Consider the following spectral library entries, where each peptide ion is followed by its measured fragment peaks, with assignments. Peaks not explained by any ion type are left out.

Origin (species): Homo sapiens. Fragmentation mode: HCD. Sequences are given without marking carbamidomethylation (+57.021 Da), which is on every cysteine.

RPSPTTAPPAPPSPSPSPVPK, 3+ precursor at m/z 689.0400
    129.1029 / 13 y1-H2O
    130.0864 / 3 y1-NH3
    185.0936 / 6 internal PS
    195.1138 / 8 internal PP
    226.1554 / 27 y2-H2O
    244.1665 / 86 y2
    264.1373 / 4 internal PSP-H2O
    266.1510 / 27 internal APP
    282.1456 / 8 internal PSP
    404.7263 / 21 b8^2
    440.2906 / 6 y4
    453.2482 / 8 b9^2
    545.3023 / 100 y11^2
    622.3352 / 11 b6-H2O
    624.3641 / 7 y6
    683.3879 / 13 a7
    711.3808 / 82 b7
    808.4553 / 23 y8
    895.4896 / 10 y9
    948.5319 / 68 a10
    976.5266 / 100 b10
    992.5377 / 29 y10
    1089.5991 / 25 y11
P(correct): 99%

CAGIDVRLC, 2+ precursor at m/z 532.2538
    133.0426 / 34 a1
    143.1172 / 9 internal GI-CO
    161.0370 / 5 y1-H2O
    171.1121 / 3 internal GI
    179.0476 / 9 y1
    204.0795 / 99 a2
    232.0742 / 41 b2
    256.1748 / 4 internal VR
    289.0953 / 56 b3
    292.1325 / 5 y2
    431.2062 / 3 y3-NH3
    448.2321 / 12 y3
    523.2448 / 12 parent-H2O^2
    547.2999 / 95 y4
    662.3268 / 64 y5
    775.4066 / 8 y6
    832.4316 / 100 y7
    903.4684 / 22 y8
P(correct): 99%